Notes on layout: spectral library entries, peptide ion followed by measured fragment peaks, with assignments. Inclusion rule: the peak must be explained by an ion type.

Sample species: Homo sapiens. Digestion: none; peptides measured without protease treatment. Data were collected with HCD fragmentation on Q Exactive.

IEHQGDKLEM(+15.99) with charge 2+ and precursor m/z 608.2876
84.0451 5 imm E-18
84.0814 11 imm K-17
86.0970 45 imm L/I
101.0710 3 imm Q
102.0554 10 imm E
110.0716 46 imm H
166.0532 53 y1
215.1385 12 a2
243.1337 17 b2
249.0974 8 internal EH-18
266.1240 25 internal HQ
267.1075 17 internal EH
277.0843 23 y2-18
295.0965 15 y2
362.1839 3 b3-18
380.1930 27 b3
455.2267 14 y8-64^2
478.2212 8 y8-18^2
478.7152 4 y8-17^2
487.2242 100 y8^2
508.2523 11 b4
525.7596 12 b9^2
542.7432 15 y9-18^2
551.7423 13 y9^2
576.2878 19 precursor-64^2
599.2731 14 precursor-18^2
680.2990 4 b6
708.3233 37 y6
808.3903 16 b7
818.3660 7 y7-18
819.3555 21 y7-17
836.3769 15 y7
903.4619 4 b8-18
909.4391 4 y8-64
921.4749 3 b8
973.4333 13 y8
1050.5150 8 b9
Reliability: confident

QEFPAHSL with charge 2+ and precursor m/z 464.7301
70.0658 28 imm P
84.0449 15 imm E-18
86.0970 78 imm L/I
101.0713 11 a1
102.0553 10 imm E
110.0715 43 imm H
120.0809 100 imm F
132.1019 29 y1
201.1233 11 y2-18
219.1339 14 y2
230.1133 11 a2
240.0976 12 b2-18
241.0817 11 b2-17
258.1083 11 b2
262.6447 28 y5^2
306.1553 10 internal PAH
336.1791 7 y6^2
338.1823 7 y3-18
346.6606 14 b6-18^2
356.1925 18 y3
387.1645 6 b3-18
390.1763 14 b7-18^2
393.1874 7 internal PAHS
399.1816 7 b7^2
427.2299 8 y4
455.7235 28 precursor-18^2
506.2725 10 y5-18
524.2827 46 y5
555.2554 20 b5-18
671.3505 19 y6
Reliability: confident